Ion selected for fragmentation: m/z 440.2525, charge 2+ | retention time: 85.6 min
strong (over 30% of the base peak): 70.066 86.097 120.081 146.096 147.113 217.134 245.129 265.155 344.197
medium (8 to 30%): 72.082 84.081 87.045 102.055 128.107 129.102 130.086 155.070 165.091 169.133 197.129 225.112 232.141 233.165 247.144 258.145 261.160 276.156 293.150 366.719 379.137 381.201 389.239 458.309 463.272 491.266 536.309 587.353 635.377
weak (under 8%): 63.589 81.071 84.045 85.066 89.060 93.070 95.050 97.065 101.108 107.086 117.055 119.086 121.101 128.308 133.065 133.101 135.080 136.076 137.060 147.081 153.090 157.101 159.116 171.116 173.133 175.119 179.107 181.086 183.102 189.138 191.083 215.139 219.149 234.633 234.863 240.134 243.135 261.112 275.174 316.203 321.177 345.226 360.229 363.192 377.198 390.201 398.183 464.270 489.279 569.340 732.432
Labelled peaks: -
Matches: not identified
Measured neutral mass: 878.490 Da

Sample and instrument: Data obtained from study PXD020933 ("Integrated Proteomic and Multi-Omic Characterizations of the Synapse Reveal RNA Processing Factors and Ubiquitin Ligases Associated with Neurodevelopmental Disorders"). Species listed for the study: Homo sapiens and Mus musculus. Recorded for this sample: strain: hiPSC-derived induced neurons; material: induced neurons; time: 3 weeks; extract: postsynaptic density fraction. Proteins were cut into peptides with trypsin. For these measurements the instrument was Q Exactive and fragmentation was done by HCD.